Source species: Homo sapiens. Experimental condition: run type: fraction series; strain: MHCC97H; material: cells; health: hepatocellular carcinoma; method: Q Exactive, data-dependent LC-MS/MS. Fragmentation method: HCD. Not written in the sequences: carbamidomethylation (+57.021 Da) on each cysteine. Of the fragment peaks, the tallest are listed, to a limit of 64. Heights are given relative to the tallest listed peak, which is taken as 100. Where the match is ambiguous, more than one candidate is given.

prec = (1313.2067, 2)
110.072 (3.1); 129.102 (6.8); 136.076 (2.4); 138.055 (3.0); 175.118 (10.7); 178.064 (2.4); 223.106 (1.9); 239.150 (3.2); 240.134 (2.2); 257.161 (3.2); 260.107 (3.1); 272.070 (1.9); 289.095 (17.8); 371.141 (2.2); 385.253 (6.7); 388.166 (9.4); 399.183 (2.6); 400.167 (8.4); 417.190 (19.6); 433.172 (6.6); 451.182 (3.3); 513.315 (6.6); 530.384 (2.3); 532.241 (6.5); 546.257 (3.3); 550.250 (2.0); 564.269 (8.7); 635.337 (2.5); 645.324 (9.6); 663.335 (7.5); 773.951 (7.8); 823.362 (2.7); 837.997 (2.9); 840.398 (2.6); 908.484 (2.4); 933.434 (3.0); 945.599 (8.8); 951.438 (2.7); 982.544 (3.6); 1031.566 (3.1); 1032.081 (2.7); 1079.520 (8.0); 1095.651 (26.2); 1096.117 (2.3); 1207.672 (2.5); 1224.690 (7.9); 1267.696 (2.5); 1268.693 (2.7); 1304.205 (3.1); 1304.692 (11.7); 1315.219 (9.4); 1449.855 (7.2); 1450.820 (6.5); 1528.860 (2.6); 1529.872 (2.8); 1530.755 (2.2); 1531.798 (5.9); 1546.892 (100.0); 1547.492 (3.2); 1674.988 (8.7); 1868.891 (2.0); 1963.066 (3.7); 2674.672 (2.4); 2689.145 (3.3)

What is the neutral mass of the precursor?
It comes to 2624.399 Da, via (m/z − 1.00728) × 2.

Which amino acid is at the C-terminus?
The residue is arginine (R).

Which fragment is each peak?
175.118 (y1 +R), 385.253 (y3 +PL), 513.315 (y4 +Q), 1095.651 (y10), 1224.690 (y11 +E), 1449.855 (y13 +PK), 1546.892 (y14 +P), 773.951 (y14++), 1674.988 (y15 +K), 837.997 (y15++), 1963.066 (y17 +CQ), 1031.566 (y18++ +V), 564.269 (b5), 663.335 (b6 +V), 823.362 (b7 +C), 951.438 (b8 +Q), 1079.520 (b9 +K), 1530.755 (b13), 1207.672 (y11-NH3), 1528.860 (y14-H2O), 1529.872 (y14-NH3), 546.257 (b5-H2O), 645.324 (b6-H2O), 635.337 (a6), 1304.205 (parent-H2O++), 1304.692 (parent-NH3++), 257.161 (int(QK)), 260.107 (int(VC)), 289.095 (int(CQ)), 388.166 (int(VCQ)), 417.190 (int(CQK)), 451.182 (int(SYAE)), 136.076 (immonium Y)

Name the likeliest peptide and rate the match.
LSYAEVCQKPPKEPSSVLVQPLR (99%)